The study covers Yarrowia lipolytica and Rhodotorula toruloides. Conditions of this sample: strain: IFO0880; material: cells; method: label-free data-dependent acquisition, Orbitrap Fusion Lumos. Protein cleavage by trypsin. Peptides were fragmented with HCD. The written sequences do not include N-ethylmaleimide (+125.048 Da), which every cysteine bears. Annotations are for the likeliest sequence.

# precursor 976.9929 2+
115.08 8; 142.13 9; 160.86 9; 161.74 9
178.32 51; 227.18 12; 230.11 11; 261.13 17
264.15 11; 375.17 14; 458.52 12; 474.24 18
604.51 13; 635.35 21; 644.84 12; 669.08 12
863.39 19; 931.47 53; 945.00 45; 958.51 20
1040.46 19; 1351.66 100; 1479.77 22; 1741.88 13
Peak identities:
y8	1040.46
y11 +PTI	1351.66
y12 +K	1479.77
b2 +M[Oxidation]L	261.13
b3 +N	375.17
b4 +V	474.24
b11 2+	635.35
prec-CH4SO 2+	945.00
Plausible peptides:
1) M[Oxidation]LNVKPTIVQEYENMK [fairly confident]
Modified residues: oxidation on M1 | Molecular formula: C85H141N21O27S2 | Cleavages seen: 6 of 15 | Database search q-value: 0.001 | Neutral mass: 1951.971 Da | Order not fixed by the main ion series: M1-L2, P6-I8, V9-E11, Y12-K16